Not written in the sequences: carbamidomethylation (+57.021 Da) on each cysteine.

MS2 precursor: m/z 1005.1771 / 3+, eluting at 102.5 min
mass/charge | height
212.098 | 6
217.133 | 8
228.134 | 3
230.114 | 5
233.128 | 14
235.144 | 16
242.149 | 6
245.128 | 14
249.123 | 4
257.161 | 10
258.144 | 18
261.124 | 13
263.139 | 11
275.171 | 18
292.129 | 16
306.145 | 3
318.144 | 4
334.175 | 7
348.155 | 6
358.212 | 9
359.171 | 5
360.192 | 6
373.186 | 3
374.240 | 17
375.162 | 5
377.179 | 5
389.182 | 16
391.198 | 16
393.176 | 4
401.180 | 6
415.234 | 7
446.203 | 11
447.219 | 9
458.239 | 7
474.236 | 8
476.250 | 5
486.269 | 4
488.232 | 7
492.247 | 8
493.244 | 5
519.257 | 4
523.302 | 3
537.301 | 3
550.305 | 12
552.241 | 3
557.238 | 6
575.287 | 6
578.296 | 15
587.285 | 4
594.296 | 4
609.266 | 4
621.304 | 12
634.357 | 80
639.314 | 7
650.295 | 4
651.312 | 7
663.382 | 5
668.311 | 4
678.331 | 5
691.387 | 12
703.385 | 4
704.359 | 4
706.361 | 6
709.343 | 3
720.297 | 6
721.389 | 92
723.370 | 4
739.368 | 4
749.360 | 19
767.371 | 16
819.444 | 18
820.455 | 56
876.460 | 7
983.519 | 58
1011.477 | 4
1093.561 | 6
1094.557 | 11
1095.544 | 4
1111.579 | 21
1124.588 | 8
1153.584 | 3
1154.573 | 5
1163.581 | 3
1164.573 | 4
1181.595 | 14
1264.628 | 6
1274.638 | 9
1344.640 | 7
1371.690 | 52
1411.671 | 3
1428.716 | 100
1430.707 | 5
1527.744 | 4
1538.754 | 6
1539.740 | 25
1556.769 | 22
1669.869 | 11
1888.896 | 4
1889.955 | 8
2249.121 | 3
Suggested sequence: VYQTFGAPFLGYLQGPYQYVSPYVQK
Chance of being right: 0.99
Alternative assignments: -
Elemental formula: C147H205N31O38
Precursor error: +1.1 ppm
Explained intensity: 81%
From protein: CAP20 protein (SMACR_08248, A0A8S8ZSI2)
Residues the ladder does not order: V1-Y2, G6-A7, P8-L10, Q25-K26
Peak labels:
- 275.171: y2 +QK
- 374.240: y3 +V
- 537.301: y4 +Y
- 634.357: y5 +P
- 721.389: y6 +S
- 820.455: y7 +V
- 983.519: y8 +Y
- 1111.579: y9 +Q
- 1274.638: y10 +Y
- 1371.690: y11 +P
- 1428.716: y12 +G
- 1556.769: y13 +Q
- 1669.869: y14 +L
- 1889.955: y16 +GY
- 263.139: b2 +VY
- 391.198: b3 +Q
- 492.247: b4 +T
- 639.314: b5 +F
- 767.371: b7 +GA
- 1124.588: b10 +PFL
- 1181.595: b11 +G
- 257.161: y2-18
- 258.144: y2-17
- 703.385: y6-18
- 704.359: y6-17
- 1093.561: y9-18
- 1094.557: y9-17
- 1411.671: y12-17
- 1538.754: y13-18
- 1539.740: y13-17
- 245.128: b2-18
- 373.186: b3-18
- 474.236: b4-18
- 621.304: b5-18
- 678.331: b6-18
- 749.360: b7-18
- 1163.581: b11-18
- 1164.573: b11-17
- 235.144: a2
- 228.134: internal-VQ
- 230.114: internal-QT
- 233.128: internal-PY-28
- 242.149: internal-LQ
- 249.123: internal-TF
- 261.124: internal-PY
- 292.129: internal-YQ
- 306.145: internal-TFG
- 318.144: internal-GPY
- 334.175: internal-LGY
- 348.155: internal-SPY
- 358.212: internal-PFL
- 359.171: internal-QTF-18
- 360.192: internal-PYV
- 377.179: internal-QTF
- 389.182: internal-PYQ
- 393.176: internal-YQT
- 415.234: internal-PFLG
- 446.203: internal-QGPY
- 552.241: internal-PYQY
- 578.296: internal-PFLGY
- 651.312: internal-PYQYV

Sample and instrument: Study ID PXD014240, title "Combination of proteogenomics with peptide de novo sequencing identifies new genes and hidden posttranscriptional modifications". The sample analysed here came from Sordaria macrospora. Conditions of this sample: strain: R19027 (wild type); genotype: wild type; genome: PRJNA391581; material: mycelium; time: 7 days; medium: BMM liquid medium; method: trypsin digestion, pH 8. The enzyme used for digestion was trypsin.